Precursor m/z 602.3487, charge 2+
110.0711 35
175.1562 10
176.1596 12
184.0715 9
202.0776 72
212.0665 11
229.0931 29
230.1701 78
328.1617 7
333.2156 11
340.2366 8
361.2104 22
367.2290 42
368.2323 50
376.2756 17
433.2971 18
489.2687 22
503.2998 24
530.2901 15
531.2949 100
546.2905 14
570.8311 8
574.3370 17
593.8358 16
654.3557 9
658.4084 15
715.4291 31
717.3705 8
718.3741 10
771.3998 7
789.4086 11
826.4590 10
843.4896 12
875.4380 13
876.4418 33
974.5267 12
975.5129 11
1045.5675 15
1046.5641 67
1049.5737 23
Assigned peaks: 376.2756 y1, 433.2971 y2, 658.4084 y4, 715.4291 y5, 843.4896 y6, 361.2104 b1, 489.2687 b2, 546.2905 b3, 771.3998 b5, 826.4590 y6-NH3, 333.2156 a1, 593.8358 prec-NH3 2+, 230.1701 tag ion
Leading candidate: [TMT6plex]-MQGPQGK[TMT6plex]
Assignment confidence: firm, 98%
Alternatives: -
Mods: a TMT 6/10/11-plex tag on the N-terminus and a TMT 6/10/11-plex tag on K7; Chemical formula: C46[13C]8H92N12[15N]2O14S; Mass error: -1.6 ppm; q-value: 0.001; Precursor neutral mass: 1202.683 Da; Peptide ends: one end was not made by the enzyme; Stretches of unproven order: P4-Q5

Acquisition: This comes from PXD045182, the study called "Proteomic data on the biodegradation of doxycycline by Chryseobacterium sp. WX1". Sample origin: Chryseobacterium sp. P567. Digestion was done with trypsin. How were the spectra acquired? On Orbitrap Exploris 480, using HCD.